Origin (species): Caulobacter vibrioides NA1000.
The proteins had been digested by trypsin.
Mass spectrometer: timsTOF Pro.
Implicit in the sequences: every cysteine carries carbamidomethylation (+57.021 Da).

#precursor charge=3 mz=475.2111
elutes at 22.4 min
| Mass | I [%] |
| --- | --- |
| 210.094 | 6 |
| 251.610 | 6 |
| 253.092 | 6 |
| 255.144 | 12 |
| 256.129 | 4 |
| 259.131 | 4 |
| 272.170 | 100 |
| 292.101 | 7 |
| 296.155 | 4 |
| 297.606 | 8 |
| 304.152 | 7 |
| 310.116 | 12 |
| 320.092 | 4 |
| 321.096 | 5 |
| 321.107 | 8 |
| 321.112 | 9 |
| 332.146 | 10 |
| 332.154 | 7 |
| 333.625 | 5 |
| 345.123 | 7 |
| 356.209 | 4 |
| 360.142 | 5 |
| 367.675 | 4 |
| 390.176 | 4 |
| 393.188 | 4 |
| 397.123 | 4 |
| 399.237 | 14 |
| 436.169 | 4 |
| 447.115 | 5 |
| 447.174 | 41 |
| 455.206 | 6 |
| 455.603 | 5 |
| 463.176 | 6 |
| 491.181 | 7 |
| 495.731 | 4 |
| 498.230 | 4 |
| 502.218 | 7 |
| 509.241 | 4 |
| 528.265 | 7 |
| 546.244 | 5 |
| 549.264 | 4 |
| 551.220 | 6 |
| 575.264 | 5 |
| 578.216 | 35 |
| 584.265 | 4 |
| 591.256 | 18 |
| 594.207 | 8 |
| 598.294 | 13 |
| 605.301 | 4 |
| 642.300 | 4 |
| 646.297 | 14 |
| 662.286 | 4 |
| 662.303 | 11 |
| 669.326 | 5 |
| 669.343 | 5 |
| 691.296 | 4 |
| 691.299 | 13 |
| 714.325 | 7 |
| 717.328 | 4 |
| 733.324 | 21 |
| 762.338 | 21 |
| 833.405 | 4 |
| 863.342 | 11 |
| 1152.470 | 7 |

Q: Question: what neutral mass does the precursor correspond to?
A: 1422.611 Da, found by subtracting 1.00728 from the m/z and multiplying the difference by 3.

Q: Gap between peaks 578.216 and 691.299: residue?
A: The interval measures 113.083 and matches leucine or isoleucine (L/I), residue mass 113.084.

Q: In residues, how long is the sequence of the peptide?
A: Length: 13 residues.

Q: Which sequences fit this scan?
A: DHGHMLAAGM(+15.99)DPR - 98%

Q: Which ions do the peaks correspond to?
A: b2 (253.092) | y2-NH3 (255.144) | y2 (272.170) | b3-H2O (292.101) | b3 (310.116) | int. GM(+15.99)D (320.092) | int. HGH (332.146) | b4 (447.174) | b5 (578.216) | y5 (591.256) | y6-CH4SO (598.294) | y12-NH3 2+ (646.297) | y6 (662.286) | b6 (691.299) | y7 (733.324) | b7 (762.338) | b11 (1152.470)

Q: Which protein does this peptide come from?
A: Pyruvate dehydrogenase E1 component subunit alpha (pdhA, A0A0H3C8U6), residues 87 to 99.

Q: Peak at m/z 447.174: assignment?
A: At m/z 447.174: b4, corresponding to the first 4 residues (DHGH), charge 1+.

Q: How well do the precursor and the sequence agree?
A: The calculated m/z is 475.2117, so the error is -1.3 ppm.

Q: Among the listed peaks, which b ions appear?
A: b2, b3, b4, b5, b6, b7 and b11.